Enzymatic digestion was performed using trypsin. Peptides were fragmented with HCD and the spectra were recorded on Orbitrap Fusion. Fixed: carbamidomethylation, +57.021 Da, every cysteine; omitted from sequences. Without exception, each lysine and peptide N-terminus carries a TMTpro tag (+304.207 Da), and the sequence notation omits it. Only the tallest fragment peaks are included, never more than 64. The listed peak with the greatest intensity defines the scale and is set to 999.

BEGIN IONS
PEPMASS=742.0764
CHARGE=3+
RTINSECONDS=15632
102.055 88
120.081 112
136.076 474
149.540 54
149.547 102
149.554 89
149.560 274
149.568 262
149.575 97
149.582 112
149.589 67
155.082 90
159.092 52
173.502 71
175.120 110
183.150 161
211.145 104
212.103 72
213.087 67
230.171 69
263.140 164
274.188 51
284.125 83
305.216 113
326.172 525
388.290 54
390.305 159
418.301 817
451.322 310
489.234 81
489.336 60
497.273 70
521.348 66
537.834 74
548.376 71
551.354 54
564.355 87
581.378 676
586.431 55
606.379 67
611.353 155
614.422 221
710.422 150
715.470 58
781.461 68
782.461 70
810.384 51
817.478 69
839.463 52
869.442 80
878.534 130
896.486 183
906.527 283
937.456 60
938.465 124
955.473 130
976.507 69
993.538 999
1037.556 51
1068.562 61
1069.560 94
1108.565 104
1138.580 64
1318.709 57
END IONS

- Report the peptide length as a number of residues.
  It contains 17 residues.

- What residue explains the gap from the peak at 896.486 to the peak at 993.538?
  For a gap of 97.052, the match is proline (P), with residue mass 97.053.

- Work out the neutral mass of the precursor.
  2223.207 Da, i.e. (m/z − 1.00728) × 3.

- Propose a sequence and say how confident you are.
    LPVEYPLDPGEEPPIVR - 99%

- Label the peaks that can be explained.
  993.538 y9, 418.301 b1, 581.378 y5, 326.172 internal PVE, 136.076 imm. Y, 906.527 b5, 614.422 b3, 896.486 y8, 183.150 internal PL-CO, 390.305 a1, 710.422 y6, 878.534 a5, 305.216 intact tag, 175.120 y1, 1108.565 y10, 211.145 internal PL, 155.082 internal PG, 102.055 imm. E, 564.355 y5-NH3, 284.125 internal PGE, 489.234 internal PVEY, 497.273 y9 2+, 976.507 y9-NH3, 213.087 internal DP, 1318.709 y12, 586.431 a3, 839.463 y7, 274.188 y2

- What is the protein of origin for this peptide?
  FERM domain-containing protein 4A (Frmd4a, Q8BIE6), residues 408 to 424.

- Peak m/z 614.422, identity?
  At m/z 614.422: b3, corresponding to the first 3 residues (LPV), charge 1+.